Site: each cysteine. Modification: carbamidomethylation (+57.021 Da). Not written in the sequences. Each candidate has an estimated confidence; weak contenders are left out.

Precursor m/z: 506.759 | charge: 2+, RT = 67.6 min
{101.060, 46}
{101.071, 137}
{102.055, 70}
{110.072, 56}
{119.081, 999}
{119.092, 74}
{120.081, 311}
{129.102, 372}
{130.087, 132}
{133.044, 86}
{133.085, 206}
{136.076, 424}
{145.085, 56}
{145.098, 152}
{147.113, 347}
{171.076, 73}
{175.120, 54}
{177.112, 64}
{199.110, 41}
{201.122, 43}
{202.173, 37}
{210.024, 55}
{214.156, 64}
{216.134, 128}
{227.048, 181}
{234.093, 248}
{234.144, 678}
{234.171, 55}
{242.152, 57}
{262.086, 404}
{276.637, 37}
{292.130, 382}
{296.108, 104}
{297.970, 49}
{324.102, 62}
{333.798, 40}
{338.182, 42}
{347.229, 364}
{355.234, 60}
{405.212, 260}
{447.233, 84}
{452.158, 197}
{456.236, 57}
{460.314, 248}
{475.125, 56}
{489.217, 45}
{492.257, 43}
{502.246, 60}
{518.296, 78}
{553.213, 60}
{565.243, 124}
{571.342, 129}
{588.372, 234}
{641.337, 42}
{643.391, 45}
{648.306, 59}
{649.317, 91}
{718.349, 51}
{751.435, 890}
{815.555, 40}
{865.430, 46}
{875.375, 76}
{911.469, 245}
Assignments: y1 147.11; y2 234.14; y3 347.23; y4 460.31; y5 588.37; y6 751.44; y7 911.47; y7(2+) 456.24; b2 262.09; b4 553.21; y1-H2O 129.10; y1-NH3 130.09; y2-H2O 216.13; y5-NH3 571.34; y7-H2O(2+) 447.23; a2 234.09; int LS 201.12; int QI-CO 214.16; int QI 242.15; int YQ 292.13; int CY-CO 296.11; int CY 324.10; int QIL 355.23; int YQI 405.21; int CYQ 452.16; int YQIL 518.30; int CYQI 565.24; immonium Q 101.07; immonium C(cam) 133.04; immonium Y 136.08
Peptide call: TCYQILSK (high)
Modified residues: only the fixed ones; Chemical formula: C44H73N11O14S; Explained intensity: 67%; Bond coverage: 7 of 7; Protein's organism: Saccharomyces cerevisiae; Measured neutral mass: 1011.503 Da

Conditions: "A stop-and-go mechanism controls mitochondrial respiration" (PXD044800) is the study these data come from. Organism(s): Saccharomyces cerevisiae. Recorded for this sample: material: mitochondria. Protease: trypsin. MS/MS acquired on Orbitrap Exploris 480.